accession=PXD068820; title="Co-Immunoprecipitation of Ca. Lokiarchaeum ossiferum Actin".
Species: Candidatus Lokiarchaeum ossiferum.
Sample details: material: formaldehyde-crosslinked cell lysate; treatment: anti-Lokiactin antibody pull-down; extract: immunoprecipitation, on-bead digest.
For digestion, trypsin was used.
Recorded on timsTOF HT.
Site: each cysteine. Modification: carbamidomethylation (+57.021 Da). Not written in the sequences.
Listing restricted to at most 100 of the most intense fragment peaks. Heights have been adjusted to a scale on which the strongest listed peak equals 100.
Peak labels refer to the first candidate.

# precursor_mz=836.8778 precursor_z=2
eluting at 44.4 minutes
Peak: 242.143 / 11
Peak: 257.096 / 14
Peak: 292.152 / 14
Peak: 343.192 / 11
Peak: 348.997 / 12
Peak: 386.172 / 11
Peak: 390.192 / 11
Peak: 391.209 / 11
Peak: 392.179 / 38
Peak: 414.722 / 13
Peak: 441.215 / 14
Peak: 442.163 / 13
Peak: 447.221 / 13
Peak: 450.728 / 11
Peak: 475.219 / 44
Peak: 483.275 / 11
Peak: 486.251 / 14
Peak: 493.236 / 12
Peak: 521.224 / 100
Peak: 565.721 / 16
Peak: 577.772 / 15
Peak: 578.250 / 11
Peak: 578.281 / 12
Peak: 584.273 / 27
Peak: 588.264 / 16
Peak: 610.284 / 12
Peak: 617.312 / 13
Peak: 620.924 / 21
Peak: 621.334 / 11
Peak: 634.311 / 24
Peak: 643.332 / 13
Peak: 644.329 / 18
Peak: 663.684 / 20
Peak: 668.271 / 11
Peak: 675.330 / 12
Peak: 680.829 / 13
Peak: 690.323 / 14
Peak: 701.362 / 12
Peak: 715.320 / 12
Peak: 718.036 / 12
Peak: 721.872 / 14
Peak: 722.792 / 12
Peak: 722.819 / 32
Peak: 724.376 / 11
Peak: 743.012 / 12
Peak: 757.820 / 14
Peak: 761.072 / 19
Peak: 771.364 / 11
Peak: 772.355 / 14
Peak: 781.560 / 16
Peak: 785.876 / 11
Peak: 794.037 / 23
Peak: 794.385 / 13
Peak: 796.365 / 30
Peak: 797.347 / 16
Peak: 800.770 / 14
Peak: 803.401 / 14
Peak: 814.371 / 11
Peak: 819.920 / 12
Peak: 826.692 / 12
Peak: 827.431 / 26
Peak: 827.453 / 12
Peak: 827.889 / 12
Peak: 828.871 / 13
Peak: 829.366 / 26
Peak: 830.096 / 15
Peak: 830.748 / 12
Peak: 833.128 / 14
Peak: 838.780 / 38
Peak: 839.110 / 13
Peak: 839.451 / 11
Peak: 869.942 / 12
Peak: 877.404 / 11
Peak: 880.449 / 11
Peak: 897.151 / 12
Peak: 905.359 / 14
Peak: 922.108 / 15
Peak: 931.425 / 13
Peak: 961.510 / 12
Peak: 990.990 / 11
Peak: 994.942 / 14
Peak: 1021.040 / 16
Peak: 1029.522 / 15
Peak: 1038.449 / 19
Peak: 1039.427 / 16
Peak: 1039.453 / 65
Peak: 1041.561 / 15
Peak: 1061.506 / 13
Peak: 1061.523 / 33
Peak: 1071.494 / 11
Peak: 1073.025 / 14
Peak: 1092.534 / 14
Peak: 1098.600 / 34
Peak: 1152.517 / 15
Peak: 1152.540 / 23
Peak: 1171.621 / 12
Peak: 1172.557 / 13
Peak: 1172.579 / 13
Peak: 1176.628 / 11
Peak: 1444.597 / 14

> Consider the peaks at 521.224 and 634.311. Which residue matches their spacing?
The residue mass of leucine or isoleucine (L/I) is 113.084, which matches the gap of 113.087.

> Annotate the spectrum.
390.192 [y3] | 447.221 [y4] | 610.284 [y5] | 796.365 [y6] | 1039.453 [y8] | 1152.540 [y9] | 722.819 [y11^2] | 392.179 [b3] | 521.224 [b4] | 634.311 [b5] | 877.404 [b7]

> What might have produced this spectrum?
IDYEINEWYGNEK
How sure: very high
Alternatives: none